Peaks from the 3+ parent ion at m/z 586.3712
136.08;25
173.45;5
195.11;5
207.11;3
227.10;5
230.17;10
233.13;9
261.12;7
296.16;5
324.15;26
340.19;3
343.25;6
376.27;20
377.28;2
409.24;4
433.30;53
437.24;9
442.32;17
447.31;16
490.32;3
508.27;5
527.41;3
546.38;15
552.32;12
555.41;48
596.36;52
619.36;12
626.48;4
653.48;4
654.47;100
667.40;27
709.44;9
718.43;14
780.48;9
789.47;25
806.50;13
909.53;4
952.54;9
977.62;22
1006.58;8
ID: [TMT6plex]-LVIVPPELAYGK[TMT6plex], probability 99%
Theoretical neutral mass: 1756.0904 Da
Error: +0.8 ppm
Matched intensity: 75%
Backbone bonds with an ion: 11 of 11
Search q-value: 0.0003
Order taken from the database: none
Interpreted peaks:
136.08  immonium Y
195.11  internal PP
227.10  internal PE
230.17  tag ion
324.15  internal PPE
340.19  internal PEL
343.25  b(1)
376.27  y(1)
433.30  y(2)
437.24  internal PPEL
442.32  b(2)
508.27  internal PPELA
527.41  a(3)
552.32  y(8)(2+)
555.41  b(3)
596.36  y(3)
626.48  a(4)
654.47  b(4)
667.40  y(4)
780.48  y(5)
909.53  y(6)
977.62  b(7)
1006.58  y(7)

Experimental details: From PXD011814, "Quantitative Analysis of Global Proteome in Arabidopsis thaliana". The analysed material came from Arabidopsis thaliana. The proteins underwent trypsin digestion. Fragmentation by HCD; spectra measured on Q Exactive.